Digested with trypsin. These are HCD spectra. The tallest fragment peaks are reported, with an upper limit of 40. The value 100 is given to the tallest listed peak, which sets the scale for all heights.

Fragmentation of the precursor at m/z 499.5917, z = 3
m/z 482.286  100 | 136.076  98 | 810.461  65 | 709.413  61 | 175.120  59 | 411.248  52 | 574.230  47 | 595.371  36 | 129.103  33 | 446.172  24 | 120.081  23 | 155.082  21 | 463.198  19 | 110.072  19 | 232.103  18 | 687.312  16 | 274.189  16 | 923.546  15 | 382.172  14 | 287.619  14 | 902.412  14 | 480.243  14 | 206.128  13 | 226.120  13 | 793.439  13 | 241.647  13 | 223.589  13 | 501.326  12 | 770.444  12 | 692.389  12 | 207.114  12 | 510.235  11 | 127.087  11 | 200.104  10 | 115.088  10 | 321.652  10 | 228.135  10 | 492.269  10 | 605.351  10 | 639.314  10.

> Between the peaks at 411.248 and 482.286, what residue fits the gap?
It works out to 71.038, which fits alanine (A) (residue mass 71.037).

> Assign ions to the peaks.
110.072 → H immonium
127.087 → a2
155.082 → b2
175.120 → y1
206.128 → y3^2
228.135 → internal NI
241.647 → y4^2
274.189 → y2
382.172 → b5-CH4SO
411.248 → y3
446.172 → b5
482.286 → y4
510.235 → b6-CH4SO
574.230 → b6
595.371 → y5
687.312 → b7
692.389 → y6-NH3
709.413 → y6
793.439 → y7-NH3
810.461 → y7
902.412 → b9
923.546 → y8

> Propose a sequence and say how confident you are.
PGSGM[Oxidation]QLTNIAHVR - strong; alternatively P[Oxidation]GSGMQLTNIAHVR - very weak
Localization is not certain.

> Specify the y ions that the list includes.
y1, y2, y3, y4, y5, y6, y7 and y8.

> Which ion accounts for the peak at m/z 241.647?
Assignment for m/z 241.647: y4^2, i.e. the last 4 residues (AHVR), charge 2+.